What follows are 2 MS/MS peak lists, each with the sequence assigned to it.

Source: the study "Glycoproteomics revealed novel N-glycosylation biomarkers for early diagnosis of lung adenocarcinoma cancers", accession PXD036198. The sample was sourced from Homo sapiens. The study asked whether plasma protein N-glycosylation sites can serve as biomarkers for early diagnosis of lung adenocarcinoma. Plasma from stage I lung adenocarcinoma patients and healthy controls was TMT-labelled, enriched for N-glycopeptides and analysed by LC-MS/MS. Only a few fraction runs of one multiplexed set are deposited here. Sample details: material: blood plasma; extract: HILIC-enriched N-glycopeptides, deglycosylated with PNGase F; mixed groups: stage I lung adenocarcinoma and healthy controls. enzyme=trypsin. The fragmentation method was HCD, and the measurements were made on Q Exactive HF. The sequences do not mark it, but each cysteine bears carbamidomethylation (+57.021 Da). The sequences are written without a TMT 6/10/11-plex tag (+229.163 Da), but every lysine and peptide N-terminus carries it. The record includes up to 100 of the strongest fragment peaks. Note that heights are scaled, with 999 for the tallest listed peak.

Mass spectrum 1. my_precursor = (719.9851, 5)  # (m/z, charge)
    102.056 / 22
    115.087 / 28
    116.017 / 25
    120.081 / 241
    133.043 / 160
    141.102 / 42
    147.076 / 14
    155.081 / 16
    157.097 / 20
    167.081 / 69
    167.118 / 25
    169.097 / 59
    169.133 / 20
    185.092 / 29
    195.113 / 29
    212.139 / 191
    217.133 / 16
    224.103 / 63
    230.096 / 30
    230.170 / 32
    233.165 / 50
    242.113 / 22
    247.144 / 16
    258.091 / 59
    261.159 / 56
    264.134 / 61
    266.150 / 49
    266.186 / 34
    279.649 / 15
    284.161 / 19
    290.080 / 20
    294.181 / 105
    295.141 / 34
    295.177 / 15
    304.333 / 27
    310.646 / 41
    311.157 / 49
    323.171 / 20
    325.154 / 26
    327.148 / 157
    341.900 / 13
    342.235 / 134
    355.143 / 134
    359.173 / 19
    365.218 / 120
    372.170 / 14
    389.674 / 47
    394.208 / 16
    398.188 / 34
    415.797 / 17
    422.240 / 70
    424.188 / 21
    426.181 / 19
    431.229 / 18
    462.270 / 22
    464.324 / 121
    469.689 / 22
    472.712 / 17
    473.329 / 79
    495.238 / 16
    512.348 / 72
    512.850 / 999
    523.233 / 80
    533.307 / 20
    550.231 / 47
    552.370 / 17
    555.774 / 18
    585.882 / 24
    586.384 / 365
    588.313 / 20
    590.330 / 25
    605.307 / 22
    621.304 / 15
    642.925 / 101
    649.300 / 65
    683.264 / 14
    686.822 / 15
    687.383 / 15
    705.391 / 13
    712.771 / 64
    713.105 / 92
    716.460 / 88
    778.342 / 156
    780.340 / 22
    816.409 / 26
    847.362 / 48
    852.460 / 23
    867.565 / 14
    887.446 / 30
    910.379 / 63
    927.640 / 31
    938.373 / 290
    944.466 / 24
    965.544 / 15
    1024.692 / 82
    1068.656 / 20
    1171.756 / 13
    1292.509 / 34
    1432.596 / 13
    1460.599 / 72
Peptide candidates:
1) CCVECPPCPAPPVAGPSVFLFPPKPK [firm]
PTMs: only the fixed ones
Monoisotopic mass: 3594.8832 Da
Protein: Immunoglobulin heavy constant gamma 2 (IGHG2, P01859)
Organism: Homo sapiens
Order taken from the database: C1-C2, P6-C8, P9-A10, P11-V18, P25-K26
Peak labels: 102.06 immonium E; 120.08 immonium F; 133.04 immonium C(cam); 141.10 PA-CO internal; 155.08 GP internal; 157.10 PS-CO internal; 167.08 PS-H2O internal; 167.12 PP-CO internal; 169.10 PA internal; 185.09 PS internal; 195.11 PP internal; 224.10 GPS-H2O internal; 230.10 CP-CO internal; 230.17 intact tag; 233.17 FL-CO internal; 242.11 GPS internal; 247.14 VF internal; 258.09 CP internal; 261.16 FL internal; 266.15 PAP internal; 284.16 PSV internal; 290.08 EC internal; 294.18 PPV internal; 342.24 y5+++; 355.14 CPP internal; 365.22 APPV internal; 415.80 y3++; 422.24 PPVAG internal; 426.18 PCPA internal; 431.23 PSVF internal; 462.27 PAPPV internal; 464.32 y4++; 473.33 y2; 512.85 y5++; 523.23 PPCPA internal; 533.31 PAPPVA internal; 550.23 b2; 552.37 PPK internal; 586.38 y6++; 590.33 y23^5; 621.30 a3; 642.93 y7++; 649.30 b3; 712.77 y16+++; 713.11 y16+++ isotope; 716.46 y8++; 778.34 b4; 910.38 a5; 927.64 y4; 938.37 b5; 1024.69 y5; 1068.66 y16++; 1171.76 y6; 1292.51 b8; 1432.60 a10; 1460.60 b10

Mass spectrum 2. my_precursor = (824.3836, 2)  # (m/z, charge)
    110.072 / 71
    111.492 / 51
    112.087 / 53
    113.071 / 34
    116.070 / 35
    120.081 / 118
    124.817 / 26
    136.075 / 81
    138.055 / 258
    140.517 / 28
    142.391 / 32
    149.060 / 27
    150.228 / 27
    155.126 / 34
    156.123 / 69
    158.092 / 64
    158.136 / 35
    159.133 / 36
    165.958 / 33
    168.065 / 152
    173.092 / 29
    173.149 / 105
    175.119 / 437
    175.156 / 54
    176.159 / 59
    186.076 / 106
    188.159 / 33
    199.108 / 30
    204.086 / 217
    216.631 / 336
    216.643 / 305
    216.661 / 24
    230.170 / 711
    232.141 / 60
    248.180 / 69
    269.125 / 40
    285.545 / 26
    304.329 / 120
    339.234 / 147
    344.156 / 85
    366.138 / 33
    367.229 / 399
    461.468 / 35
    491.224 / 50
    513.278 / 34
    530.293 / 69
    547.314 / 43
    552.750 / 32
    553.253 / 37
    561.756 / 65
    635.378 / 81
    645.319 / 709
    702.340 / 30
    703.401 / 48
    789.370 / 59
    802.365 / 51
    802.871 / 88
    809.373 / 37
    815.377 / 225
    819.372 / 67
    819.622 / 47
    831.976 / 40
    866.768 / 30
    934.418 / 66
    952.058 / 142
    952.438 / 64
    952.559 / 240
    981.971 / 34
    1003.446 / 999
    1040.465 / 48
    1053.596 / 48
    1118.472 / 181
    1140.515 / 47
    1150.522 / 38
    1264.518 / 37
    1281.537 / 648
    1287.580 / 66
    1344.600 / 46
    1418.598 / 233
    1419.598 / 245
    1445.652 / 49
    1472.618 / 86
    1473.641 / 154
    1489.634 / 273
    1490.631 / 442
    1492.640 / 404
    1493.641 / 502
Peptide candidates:
1) HYDGSYSTFGER [firm]
PTMs: only the fixed ones
Monoisotopic mass: 1646.7528 Da
Protein: Alpha-2-macroglobulin (A2M, P01023)
Organism: Homo sapiens
Order taken from the database: S7-T8
Peak labels: 110.07 immonium H; 112.09 immonium R-NH3; 120.08 immonium F; 136.08 immonium Y; 158.09 y1-NH3; 175.12 y1; 230.17 intact tag; 339.23 a1; 344.16 y3-NH3; 367.23 b1; 491.22 y4-NH3; 530.29 b2; 561.76 b8-H2O++; 645.32 b3; 702.34 b4; 789.37 b5; 815.38 prec-H2O++; 934.42 b6-H2O; 952.44 b6; 1003.45 y9; 1118.47 y10; 1140.52 b8; 1264.52 y11-NH3; 1281.54 y11; 1287.58 b9; 1344.60 b10; 1445.65 a11; 1473.64 b11